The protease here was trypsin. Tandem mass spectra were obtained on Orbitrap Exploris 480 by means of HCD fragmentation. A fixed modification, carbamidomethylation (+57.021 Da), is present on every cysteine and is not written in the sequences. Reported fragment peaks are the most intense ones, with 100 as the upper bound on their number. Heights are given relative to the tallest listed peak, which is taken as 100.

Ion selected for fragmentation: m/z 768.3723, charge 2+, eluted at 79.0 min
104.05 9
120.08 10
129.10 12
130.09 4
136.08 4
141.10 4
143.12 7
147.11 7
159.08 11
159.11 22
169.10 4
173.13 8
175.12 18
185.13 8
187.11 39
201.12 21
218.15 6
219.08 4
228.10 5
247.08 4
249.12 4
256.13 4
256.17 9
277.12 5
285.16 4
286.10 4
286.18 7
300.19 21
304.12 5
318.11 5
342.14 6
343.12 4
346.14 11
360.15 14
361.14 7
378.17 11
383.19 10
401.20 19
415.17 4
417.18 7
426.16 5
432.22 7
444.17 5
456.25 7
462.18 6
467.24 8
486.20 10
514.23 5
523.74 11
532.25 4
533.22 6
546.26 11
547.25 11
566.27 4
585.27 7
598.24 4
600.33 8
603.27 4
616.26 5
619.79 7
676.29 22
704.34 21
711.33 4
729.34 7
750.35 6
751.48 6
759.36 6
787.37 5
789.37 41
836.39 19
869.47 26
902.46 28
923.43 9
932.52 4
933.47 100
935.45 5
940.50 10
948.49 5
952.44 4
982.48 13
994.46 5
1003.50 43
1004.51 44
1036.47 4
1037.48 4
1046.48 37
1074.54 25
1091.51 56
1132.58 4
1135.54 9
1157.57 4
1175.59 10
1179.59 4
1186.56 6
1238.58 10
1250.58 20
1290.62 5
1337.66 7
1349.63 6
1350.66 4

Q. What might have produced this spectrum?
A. SVVDMAPETM[Oxidation]GALAK
Confidence: 0.99

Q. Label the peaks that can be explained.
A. [(104.05, "immonium M"), (129.10, "y1-H2O"), (130.09, "y1-NH3"), (147.11, "y1"), (159.11, "a2"), (169.10, "b2-H2O"), (187.11, "b2"), (201.12, "y2-NH3"), (218.15, "y2"), (256.17, "internal ALA"), (286.18, "b3"), (318.11, "internal DMA"), (346.14, "internal VDM"), (383.19, "b4-H2O"), (401.20, "b4"), (415.17, "internal DMAP"), (417.18, "internal VDMA"), (467.24, "y9(2+)"), (514.23, "b5-H2O"), (532.25, "b5"), (585.27, "b6-H2O"), (603.27, "b6"), (759.36, "p-H2O(2+)"), (869.47, "y9-CH4SO"), (933.47, "y9"), (1004.51, "y10"), (1135.54, "y11"), (1250.58, "y12"), (1349.63, "y13")]

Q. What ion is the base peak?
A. The peak at m/z 933.47 is the ion y9, which here means the last 9 residues (PETMGALAK), charge 1+.

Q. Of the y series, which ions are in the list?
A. y1, y2, y9, y10, y11, y12 and y13.

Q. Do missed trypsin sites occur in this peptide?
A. Missed cleavages: none.